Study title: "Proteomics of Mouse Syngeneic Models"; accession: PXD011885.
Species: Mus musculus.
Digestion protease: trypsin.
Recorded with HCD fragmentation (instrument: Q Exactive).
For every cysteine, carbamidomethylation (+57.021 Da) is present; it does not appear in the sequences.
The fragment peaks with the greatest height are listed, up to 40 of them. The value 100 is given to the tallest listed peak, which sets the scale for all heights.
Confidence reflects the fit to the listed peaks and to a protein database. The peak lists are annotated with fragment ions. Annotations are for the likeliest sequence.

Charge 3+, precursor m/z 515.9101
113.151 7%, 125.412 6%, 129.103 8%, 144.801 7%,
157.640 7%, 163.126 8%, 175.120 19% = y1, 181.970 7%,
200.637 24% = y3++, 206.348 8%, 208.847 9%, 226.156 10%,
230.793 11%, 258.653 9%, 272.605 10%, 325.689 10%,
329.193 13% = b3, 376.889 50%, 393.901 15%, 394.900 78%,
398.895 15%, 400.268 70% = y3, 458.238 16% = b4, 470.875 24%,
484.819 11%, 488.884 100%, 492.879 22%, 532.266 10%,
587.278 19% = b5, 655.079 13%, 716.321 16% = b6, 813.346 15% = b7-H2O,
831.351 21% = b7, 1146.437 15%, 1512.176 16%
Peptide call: RTAEEEDEADPKR (firm, 99%)
Mods: none
Molecular formula: C61H100N20O27
Backbone bonds with an ion: 7 of 12
Protein match: Parathymosin (Ptms, Q9D0J8)
Protein positions: 80-92
Protein's organism: Mus musculus
Neutral mass: 1544.708 Da